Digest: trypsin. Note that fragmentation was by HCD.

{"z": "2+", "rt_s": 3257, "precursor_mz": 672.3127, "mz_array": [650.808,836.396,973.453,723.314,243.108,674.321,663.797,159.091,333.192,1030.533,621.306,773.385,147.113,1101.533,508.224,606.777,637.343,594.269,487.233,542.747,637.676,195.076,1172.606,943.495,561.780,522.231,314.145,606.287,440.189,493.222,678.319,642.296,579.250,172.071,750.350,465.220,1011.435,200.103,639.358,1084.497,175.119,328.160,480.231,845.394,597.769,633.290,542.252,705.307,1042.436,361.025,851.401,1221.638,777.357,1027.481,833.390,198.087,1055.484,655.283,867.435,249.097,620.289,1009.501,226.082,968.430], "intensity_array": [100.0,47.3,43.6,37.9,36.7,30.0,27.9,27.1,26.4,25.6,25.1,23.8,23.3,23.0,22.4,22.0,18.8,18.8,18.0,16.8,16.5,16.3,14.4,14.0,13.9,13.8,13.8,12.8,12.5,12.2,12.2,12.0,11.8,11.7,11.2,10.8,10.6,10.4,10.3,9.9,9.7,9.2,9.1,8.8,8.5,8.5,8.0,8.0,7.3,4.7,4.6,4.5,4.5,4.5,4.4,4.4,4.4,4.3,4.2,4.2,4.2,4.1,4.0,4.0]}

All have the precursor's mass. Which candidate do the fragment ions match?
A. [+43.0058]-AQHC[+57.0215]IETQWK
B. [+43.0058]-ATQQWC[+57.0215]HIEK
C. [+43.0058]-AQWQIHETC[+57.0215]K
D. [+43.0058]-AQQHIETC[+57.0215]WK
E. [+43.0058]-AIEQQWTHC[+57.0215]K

D ([+43.0058]-AQQHIETC[+57.0215]WK).

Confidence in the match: 99%
Assignments:
y1	147.11
imm W	159.09
b2-NH3	226.08
b2	243.11
y2	333.19
a4	480.23
y7^2	487.23
y3	493.22
b4	508.22
y8-H2O^2	542.25
y8-NH3^2	542.75
y4	594.27
y9-H2O^2	606.29
y9-NH3^2	606.78
b5	621.31
p-NH3^2	663.80
y5-H2O	705.31
y5	723.31
b6	750.35
b7-H2O	833.39
y6	836.40
b7	851.40
y7	973.45
b8	1011.44
y8-NH3	1084.50